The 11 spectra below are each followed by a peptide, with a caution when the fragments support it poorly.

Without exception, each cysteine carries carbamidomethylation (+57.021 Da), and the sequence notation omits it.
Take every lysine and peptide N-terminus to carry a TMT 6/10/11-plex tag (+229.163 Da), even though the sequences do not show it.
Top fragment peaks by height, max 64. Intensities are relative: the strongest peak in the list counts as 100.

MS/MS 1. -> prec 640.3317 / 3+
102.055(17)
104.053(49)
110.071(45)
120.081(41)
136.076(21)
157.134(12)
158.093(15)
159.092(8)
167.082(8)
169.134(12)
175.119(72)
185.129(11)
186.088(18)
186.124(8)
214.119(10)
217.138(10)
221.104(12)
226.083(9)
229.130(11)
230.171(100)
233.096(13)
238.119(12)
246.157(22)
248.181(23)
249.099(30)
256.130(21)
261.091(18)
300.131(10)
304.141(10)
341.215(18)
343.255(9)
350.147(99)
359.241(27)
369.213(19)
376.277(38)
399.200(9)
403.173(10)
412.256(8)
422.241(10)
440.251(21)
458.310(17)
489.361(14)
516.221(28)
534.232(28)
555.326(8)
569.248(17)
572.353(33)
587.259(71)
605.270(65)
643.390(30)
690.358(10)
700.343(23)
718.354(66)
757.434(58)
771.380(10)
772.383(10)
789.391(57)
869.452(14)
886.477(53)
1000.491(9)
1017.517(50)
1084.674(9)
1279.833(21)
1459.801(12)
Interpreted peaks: none
Peptide call: no confident match

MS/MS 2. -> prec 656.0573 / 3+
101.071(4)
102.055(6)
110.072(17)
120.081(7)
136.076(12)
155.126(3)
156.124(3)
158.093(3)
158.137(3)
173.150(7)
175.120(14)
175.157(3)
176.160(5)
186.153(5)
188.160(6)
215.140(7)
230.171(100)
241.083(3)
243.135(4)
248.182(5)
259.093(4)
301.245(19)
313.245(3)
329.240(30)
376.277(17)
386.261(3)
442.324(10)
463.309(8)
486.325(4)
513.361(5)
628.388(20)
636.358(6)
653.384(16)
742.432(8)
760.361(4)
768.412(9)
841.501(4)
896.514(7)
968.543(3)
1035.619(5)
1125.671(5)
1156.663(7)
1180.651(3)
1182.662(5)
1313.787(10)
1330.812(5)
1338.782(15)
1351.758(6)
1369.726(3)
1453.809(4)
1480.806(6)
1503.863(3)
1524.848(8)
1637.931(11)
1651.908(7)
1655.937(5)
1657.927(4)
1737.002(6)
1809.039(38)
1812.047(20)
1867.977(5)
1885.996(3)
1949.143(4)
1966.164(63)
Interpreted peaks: 175.120: y1+; 1338.782: y12+; 1453.809: y13+; 1524.848: y14+; 1637.931: y15+; 329.240: b1+; 442.324: b2+; 513.361: b3+; 628.388: b4+; 158.093: y1-NH3+; 301.245: a1+; 1966.164: precursor+; 230.171: tag ion
Peptide call: VLADGMTRGPVVRLPR
Match confidence: fairly confident

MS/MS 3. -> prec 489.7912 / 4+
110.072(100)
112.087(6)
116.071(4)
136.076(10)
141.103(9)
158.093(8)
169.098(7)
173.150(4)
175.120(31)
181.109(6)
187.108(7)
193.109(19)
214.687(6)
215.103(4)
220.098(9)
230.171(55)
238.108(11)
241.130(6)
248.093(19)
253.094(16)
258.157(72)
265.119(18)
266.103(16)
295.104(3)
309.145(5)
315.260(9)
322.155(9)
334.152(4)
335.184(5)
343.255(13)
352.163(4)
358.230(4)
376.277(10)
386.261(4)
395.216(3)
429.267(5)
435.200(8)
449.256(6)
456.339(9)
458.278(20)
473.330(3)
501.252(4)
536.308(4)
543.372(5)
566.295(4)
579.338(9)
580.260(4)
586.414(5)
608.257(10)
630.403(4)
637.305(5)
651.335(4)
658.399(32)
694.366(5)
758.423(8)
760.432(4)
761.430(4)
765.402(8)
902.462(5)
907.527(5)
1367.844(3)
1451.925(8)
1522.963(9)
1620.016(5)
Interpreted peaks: none
Peptide call: no reliable match

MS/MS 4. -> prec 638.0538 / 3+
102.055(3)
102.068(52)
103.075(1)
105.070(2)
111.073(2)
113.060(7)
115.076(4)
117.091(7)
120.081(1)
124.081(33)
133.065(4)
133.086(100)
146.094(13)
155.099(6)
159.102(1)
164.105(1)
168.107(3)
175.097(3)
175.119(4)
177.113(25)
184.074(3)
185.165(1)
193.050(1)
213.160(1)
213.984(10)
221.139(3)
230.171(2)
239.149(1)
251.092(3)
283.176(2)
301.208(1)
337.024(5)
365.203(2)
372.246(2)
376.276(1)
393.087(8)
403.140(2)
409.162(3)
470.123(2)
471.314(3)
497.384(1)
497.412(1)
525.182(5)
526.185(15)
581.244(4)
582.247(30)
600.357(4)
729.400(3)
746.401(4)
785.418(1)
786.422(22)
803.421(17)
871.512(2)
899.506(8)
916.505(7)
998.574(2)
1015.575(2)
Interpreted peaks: none
Peptide call: unidentified

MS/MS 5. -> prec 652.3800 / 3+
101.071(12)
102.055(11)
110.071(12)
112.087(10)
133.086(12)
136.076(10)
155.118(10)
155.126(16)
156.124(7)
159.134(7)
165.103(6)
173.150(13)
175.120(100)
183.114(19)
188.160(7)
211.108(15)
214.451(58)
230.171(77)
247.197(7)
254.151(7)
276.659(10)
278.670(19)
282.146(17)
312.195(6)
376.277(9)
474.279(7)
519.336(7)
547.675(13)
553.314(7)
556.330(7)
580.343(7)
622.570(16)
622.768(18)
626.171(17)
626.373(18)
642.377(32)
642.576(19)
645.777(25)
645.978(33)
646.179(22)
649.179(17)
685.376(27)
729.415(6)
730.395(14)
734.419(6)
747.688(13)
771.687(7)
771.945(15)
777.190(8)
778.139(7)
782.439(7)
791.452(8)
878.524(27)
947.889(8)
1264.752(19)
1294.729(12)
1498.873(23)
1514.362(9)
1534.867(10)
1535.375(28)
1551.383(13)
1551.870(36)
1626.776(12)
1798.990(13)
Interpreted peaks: none
Peptide call: no reliable match

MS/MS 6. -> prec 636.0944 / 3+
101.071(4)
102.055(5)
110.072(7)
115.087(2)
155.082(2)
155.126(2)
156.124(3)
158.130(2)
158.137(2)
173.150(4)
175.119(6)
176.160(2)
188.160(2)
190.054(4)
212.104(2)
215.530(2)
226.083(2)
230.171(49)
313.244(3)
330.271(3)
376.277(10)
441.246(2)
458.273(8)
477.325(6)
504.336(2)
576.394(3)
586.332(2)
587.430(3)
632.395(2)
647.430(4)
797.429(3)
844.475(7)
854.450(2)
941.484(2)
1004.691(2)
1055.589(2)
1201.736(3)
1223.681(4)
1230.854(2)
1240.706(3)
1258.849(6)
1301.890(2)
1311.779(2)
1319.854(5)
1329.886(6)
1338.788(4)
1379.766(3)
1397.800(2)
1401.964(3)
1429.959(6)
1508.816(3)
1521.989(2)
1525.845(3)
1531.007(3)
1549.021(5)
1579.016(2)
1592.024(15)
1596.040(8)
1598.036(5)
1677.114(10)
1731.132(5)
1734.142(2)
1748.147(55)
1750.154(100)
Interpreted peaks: none
Peptide call: unidentified

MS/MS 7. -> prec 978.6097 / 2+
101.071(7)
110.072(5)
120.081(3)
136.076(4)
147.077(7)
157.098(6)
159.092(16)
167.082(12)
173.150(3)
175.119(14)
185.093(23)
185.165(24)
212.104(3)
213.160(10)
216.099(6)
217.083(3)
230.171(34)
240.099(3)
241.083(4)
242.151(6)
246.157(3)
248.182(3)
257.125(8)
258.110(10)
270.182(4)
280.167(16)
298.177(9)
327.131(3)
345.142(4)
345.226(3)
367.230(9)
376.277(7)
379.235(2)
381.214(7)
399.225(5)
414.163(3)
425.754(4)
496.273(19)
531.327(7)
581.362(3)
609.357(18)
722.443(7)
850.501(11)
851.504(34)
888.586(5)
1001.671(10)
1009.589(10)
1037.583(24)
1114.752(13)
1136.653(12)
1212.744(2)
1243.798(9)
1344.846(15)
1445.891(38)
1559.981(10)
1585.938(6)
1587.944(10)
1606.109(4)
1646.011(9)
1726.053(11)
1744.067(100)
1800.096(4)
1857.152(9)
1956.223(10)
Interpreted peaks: none
Peptide call: not identified

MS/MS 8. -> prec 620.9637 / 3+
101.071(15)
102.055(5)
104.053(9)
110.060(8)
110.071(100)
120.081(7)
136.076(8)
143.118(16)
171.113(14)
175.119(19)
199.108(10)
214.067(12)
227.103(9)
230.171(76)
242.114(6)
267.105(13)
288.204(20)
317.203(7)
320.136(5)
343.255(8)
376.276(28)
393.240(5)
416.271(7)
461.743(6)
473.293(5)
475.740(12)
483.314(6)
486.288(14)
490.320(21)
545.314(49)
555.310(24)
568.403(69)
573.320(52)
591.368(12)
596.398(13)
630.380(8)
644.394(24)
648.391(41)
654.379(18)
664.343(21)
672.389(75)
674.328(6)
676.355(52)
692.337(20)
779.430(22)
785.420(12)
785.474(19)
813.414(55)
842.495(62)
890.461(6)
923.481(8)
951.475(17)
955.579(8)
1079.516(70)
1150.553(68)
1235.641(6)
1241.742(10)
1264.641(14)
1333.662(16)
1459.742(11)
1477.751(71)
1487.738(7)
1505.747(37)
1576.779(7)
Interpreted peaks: none
Peptide call: unassigned

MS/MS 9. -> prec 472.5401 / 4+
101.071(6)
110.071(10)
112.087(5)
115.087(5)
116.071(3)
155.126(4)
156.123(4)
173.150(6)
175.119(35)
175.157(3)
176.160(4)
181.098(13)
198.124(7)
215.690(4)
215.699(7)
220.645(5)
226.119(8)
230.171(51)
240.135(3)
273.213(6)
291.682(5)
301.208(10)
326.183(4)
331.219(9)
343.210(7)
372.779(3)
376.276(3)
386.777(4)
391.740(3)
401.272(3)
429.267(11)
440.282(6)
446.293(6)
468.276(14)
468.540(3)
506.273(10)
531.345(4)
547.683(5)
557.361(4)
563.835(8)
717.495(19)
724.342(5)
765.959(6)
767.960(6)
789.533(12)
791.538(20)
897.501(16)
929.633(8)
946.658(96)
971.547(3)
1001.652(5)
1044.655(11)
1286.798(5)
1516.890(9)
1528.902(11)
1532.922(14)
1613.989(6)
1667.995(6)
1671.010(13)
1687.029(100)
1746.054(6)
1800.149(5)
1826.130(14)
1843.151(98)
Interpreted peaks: none
Peptide call: none found

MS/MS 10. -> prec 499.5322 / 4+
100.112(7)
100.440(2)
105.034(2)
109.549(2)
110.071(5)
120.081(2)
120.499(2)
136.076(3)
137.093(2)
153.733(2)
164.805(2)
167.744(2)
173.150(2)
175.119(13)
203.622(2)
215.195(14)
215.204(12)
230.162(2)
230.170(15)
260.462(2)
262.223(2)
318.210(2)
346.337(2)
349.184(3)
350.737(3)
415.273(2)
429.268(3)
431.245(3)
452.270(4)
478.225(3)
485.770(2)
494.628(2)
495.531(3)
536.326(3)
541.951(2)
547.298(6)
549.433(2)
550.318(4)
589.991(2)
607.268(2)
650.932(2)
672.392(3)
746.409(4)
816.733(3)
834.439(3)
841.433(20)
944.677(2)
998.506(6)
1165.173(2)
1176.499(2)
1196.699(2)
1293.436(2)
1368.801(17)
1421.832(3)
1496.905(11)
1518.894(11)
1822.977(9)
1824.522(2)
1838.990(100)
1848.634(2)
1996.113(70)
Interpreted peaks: 175.119: y1+; 349.184: y3+; 478.225: y4+; 607.268: y5+; 452.270: b5++; 230.170: tag ion
Peptide call: GGKSDKQEESSR
Match confidence: fairly confident

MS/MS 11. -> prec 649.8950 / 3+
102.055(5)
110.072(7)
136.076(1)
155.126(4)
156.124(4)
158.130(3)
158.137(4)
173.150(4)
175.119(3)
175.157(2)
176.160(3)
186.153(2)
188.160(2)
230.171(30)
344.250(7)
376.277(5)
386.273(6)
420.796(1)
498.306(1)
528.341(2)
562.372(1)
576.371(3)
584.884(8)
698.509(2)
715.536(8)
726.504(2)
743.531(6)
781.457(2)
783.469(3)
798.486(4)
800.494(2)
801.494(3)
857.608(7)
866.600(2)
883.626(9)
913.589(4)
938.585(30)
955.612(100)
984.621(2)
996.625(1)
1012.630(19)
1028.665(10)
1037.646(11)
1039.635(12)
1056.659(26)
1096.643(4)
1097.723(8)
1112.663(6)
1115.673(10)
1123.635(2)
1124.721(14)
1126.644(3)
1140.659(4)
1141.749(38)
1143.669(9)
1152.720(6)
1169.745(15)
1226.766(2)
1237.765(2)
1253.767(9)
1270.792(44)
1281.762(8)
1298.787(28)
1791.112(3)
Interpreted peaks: none
Peptide call: unknown

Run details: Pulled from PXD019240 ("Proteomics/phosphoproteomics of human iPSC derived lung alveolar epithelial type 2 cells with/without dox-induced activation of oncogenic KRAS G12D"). The biological material was derived from Homo sapiens. Protein digestion was performed with trypsin. Instrument = Q Exactive HF-X. Where isotope peaks gave a fragment's charge, it was converted to its singly charged m/z.